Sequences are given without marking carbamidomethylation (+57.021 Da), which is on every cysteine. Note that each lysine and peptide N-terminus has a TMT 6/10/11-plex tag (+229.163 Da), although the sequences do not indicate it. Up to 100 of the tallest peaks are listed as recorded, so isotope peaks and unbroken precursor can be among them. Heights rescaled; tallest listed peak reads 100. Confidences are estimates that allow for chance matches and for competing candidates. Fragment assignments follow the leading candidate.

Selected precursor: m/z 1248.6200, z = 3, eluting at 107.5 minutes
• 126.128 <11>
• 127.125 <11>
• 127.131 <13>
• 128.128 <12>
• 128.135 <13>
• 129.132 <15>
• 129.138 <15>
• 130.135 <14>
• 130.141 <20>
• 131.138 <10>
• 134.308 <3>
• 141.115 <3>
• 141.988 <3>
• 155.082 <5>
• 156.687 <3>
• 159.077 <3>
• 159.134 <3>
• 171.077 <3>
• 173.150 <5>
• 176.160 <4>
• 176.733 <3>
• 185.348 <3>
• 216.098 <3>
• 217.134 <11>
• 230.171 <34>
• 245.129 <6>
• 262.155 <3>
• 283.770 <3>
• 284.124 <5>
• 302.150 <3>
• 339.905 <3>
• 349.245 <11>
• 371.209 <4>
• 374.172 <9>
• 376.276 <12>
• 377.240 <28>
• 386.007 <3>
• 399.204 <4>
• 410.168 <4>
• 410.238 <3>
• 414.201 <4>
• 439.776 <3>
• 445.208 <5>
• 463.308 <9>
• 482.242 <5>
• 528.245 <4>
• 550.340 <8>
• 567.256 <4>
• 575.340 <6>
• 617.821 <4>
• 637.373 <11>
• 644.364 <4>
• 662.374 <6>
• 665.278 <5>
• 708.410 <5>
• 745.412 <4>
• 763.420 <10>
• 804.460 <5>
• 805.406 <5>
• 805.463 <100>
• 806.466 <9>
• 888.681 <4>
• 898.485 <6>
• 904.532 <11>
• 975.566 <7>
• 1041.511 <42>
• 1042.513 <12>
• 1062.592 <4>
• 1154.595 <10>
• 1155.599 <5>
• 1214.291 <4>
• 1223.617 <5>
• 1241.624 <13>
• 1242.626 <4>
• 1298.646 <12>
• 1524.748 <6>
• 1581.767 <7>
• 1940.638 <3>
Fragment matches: 805.463 = y6, 1041.511 = b7, 230.171 = whole tag, 377.240 = b1, 130.141 = tag reporter, 129.132 = tag reporter, 129.138 = tag reporter, 130.135 = tag reporter, 128.135 = tag reporter, 127.131 = tag reporter, 1241.624 = b9, 128.128 = tag reporter, 1042.513 = b7 13C, 1298.646 = b10, 376.276 = y1, 349.245 = a1, 637.373 = y4, 126.128 = tag reporter, 127.125 = tag reporter, 217.134 = internal PF-28, 904.532 = y7, 131.138 = tag reporter, 763.420 = b5, 1154.595 = b8, 806.466 = y6 13C, 463.308 = y2, 374.172 = internal PFE, 550.340 = y3, 1581.767 = b13, 975.566 = y8, 575.340 = b3, 245.129 = internal PF, 662.374 = b4, 1524.748 = b12, 708.410 = y5, 155.082 = internal GP, 284.124 = internal GPE, 1155.599 = b8 13C, 665.278 = internal PTSTYD, 445.208 = internal PFEA, 1062.592 = y9, 399.204 = internal PGPF, 528.245 = internal PGPFE, 1242.626 = b9 13C, 644.364 = b4-18, 745.412 = b5-18, 216.098 = internal SQ, 302.150 = internal GPF, 159.077 = internal AS
ID: FPTSTYDLSGPEGPGPFEASQSAESAVPASSSK
How sure: 0.99
PTMs: only the fixed ones; Explained intensity: 84%; Bonds covered: 19 of 32; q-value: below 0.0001; Neutral mass: 3742.838 Da

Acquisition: The sample derives from Mus musculus. Sample conditions: material: spinal cord, Triton X-100 insoluble fraction; extract: 0.5% Triton X-100 insoluble fraction. Digested with trypsin. Data acquired on Orbitrap Fusion Lumos.